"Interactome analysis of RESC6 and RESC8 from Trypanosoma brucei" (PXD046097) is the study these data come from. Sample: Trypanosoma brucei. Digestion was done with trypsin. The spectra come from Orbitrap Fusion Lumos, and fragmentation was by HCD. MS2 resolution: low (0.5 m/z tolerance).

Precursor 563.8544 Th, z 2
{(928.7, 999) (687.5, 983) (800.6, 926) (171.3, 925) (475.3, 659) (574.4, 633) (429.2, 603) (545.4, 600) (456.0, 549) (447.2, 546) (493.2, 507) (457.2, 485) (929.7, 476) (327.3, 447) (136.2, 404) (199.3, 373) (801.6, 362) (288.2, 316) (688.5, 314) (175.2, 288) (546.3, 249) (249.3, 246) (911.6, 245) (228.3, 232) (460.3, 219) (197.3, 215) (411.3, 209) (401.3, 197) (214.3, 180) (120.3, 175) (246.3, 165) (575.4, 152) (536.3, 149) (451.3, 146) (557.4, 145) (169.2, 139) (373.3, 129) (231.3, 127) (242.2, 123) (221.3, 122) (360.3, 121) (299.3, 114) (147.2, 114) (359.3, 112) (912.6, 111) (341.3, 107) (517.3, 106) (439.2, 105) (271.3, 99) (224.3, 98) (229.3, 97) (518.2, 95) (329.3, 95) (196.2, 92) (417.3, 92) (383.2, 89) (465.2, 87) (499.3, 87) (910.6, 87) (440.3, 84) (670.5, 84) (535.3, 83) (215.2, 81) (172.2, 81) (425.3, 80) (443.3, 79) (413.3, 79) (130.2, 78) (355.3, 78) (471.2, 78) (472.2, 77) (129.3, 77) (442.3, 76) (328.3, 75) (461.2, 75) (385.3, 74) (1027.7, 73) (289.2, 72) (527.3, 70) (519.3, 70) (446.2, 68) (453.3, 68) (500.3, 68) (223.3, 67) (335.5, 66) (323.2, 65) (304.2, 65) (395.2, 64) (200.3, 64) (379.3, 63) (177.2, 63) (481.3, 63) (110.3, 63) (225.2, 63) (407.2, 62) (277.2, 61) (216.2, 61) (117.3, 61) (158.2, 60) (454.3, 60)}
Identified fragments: y1 +R 175.2, y2 +A 246.3, y3 +I 359.3, y4 +T 460.3, y5 +N 574.4, y6 +L 687.5, y7 +L 800.6, y8 +Q 928.7, y9 +V 1027.7, b2 +VV 199.3, b3 +Q 327.3, y1-NH3 158.2, y2-H2O 228.3, y3-H2O 341.3, y4-H2O 442.3, y4-NH3 443.3, y5-NH3 557.4, y6-NH3 670.5, y8-H2O 910.6, y8-NH3 911.6, a2 171.3, a3 299.3, y4 isotope 461.2, y5 isotope 575.4, y6 isotope 688.5, y7 isotope 801.6, y8-NH3 isotope 912.6, y8 isotope 929.7
Best hit: VVQLLNTIAR
Conf.: 0.99
Chemical formula: C50H91N15O14; Calculated monoisotopic mass: 1125.6870 Da; Precursor error: +6.4 ppm; Intensity explained: 45%; Bonds covered: 9 of 9; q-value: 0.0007; From protein: ABC transporter, putative (Tb10.6k15.2900, Q38AJ4); Organism: Trypanosoma brucei; Observed mass: 1125.694 Da